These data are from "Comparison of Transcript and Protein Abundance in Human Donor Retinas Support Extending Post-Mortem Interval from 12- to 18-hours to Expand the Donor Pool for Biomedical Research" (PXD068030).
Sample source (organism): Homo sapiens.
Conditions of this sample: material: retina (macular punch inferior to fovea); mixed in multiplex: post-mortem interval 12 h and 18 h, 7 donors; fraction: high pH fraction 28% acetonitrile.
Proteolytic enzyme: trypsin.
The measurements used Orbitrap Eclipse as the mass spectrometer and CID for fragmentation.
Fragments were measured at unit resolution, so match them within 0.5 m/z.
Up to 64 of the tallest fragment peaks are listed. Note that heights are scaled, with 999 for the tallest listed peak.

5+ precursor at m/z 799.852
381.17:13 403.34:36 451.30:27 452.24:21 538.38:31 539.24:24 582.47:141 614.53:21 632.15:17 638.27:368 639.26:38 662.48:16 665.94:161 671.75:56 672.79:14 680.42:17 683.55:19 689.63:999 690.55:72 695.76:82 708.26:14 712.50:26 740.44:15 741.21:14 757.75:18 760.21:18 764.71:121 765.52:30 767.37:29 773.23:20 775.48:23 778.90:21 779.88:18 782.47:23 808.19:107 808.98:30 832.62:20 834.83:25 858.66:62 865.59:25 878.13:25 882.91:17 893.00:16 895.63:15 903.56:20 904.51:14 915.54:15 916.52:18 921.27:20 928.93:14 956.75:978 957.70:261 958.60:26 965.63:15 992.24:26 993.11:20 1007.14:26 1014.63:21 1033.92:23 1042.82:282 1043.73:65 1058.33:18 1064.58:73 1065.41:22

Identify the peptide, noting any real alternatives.
(+304.21)-SK(+304.21)PELPPGLSPEATAPVTPSRPEGGEPGLSK(+304.21)
Certainty: 0.99

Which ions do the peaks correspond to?
ion	m/z
y1	451.30
y2	538.38
b5 2+	582.47
y16 3+	638.27
y18-H2O 3+	689.63
y18 3+	695.76
b9 2+	764.71
b10 2+ or y13 2+	808.19
y14 2+	858.66
y16 2+ or b13 2+	956.75
y17 2+	992.24
b14 2+	1007.14
y18 2+ or b15 2+	1042.82